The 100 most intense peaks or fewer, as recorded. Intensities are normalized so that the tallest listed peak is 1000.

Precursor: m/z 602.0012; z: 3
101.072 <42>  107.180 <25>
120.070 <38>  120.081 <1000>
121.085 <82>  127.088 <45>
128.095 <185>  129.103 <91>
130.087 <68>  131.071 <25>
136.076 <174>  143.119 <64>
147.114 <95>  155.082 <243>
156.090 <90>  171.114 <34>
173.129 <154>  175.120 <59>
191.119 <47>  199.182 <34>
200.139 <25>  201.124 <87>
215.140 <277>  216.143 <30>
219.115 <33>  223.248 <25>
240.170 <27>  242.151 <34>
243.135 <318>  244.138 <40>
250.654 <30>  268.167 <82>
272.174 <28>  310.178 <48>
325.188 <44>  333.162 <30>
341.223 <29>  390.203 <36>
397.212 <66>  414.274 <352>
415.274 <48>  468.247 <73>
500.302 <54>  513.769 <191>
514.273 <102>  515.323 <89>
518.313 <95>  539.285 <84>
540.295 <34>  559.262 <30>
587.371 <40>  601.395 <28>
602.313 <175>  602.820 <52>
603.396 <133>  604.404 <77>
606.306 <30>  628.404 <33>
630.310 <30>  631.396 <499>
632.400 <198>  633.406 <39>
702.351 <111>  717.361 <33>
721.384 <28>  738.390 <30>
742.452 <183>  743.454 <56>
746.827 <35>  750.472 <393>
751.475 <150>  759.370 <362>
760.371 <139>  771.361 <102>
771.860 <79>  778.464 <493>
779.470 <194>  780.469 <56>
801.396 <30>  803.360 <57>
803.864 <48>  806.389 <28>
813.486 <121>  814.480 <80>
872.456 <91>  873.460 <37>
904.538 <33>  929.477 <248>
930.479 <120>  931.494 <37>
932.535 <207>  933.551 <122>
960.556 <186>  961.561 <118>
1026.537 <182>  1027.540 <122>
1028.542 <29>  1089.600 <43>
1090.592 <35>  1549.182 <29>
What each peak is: y(1) +K = 147.114 | y(2) +Y = 310.178 | y(3) +S = 397.212 | y(4) +A = 468.247 | y(5) +A = 539.285 | y(6) +Y = 702.351 | y(7) +G = 759.370 | y(8) +L = 872.456 | y(9) +G = 929.477 | y(10) +P = 1026.537 | y(10)++ = 513.769 | b(4) = 518.313 | b(5) +L = 631.396 | b(6) +F = 778.464 | b(8) +PG = 932.535 | y(1)-H2O = 129.103 | y(1)-NH3 = 130.087 | b(2)-NH3++ = 127.088 | b(4)-H2O = 500.302 | b(4)-H2O++ = 250.654 | a(6) = 750.472 | int. GL-CO = 143.119 | int. PG = 155.082 | int. GL = 171.114 | int. TL = 215.140 | int. PGL = 268.167 | int. PGLG = 325.188 | Imm-F = 120.081 | Imm-Y = 136.076 | Imm-F isotope = 121.085 | int. TL isotope = 216.143 | y(10)++ isotope = 514.273 | b(5) isotope = 632.400 | b(5) 2nd isotope = 633.406 | a(6) isotope = 751.475 | y(7) isotope = 760.371 | b(6) isotope = 779.470 | b(6) 2nd isotope = 780.469 | y(8) isotope = 873.460 | y(9) isotope = 930.479 | y(10) isotope = 1027.540 | y(10) 2nd isotope = 1028.542
Call: RLFTLFPGLGYAASYK [firm]
Modified residues: none; Calculated mass: 1802.9719 Da; Mass error: +5.4 ppm; Explained intensity: 62%; Bonds covered: 12 of 15; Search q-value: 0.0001; Species: Saccharomyces cerevisiae; Neutral mass: 1802.982 Da; Order not shown by the fragments: R1-T4

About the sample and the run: Material from Saccharomyces cerevisiae was analysed. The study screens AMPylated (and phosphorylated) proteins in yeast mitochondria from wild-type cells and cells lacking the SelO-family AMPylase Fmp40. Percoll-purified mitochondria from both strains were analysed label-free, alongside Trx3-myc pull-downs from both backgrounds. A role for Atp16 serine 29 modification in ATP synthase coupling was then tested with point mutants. Proteins were cut into peptides with trypsin. The fragments were produced by HCD.